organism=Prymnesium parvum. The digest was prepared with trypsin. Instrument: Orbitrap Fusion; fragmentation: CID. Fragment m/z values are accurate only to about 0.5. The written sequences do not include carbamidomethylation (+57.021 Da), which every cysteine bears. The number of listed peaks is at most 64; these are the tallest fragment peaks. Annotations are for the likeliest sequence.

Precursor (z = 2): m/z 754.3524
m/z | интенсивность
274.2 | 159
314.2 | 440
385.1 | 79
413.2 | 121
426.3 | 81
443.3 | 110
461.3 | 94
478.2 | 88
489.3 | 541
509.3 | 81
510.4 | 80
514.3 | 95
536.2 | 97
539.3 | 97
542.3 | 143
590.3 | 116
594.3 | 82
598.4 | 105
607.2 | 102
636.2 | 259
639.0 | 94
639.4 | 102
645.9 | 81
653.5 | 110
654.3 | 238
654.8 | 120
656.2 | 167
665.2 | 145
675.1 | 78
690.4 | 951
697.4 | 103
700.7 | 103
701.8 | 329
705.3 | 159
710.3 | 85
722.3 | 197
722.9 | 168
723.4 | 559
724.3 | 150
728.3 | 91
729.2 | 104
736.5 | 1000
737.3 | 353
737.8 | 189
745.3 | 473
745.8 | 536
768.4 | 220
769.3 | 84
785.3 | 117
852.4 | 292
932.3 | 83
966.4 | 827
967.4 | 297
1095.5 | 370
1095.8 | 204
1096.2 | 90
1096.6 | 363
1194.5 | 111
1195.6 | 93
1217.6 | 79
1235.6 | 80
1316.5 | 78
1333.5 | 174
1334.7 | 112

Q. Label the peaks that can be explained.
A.
- y_2 +VR, 274.2
- y_4 +SQ, 489.3
- y_5 +M(+15.99), 636.2
- y_6 +S, 723.4
- y_7 +E, 852.4
- y_8 +N, 966.4
- y_9 +E, 1095.5
- y_10 +V, 1194.5
- y_11++ +L, 654.3
- b_3 +AEL, 314.2
- b_4 +V, 413.2
- b_5 +E, 542.3
- b_6 +N, 656.2
- b_7 +E, 785.3
- b_12, 1333.5
- y_6-H2O, 705.3
- b_6-NH3, 639.4
- b_7-NH3, 768.4
- b_11-NH3, 1217.6
- b_12-NH3, 1316.5
- a_5, 514.3
- p-H2O++, 745.8
- y_6 iso1, 724.3
- b_7-NH3 iso1, 769.3
- y_8 iso1, 967.4
- y_10 iso1, 1195.6

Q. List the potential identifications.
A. AELVENESM(+15.99)SQVR [99%]

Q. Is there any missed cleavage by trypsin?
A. It has none.

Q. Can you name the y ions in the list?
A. y2, y4, y5, y6, y7, y8, y9, y10 and y11.

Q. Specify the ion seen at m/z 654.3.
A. m/z 654.3 is due to y_11++, that is, the last 11 residues (LVENESMSQVR), charge 2+.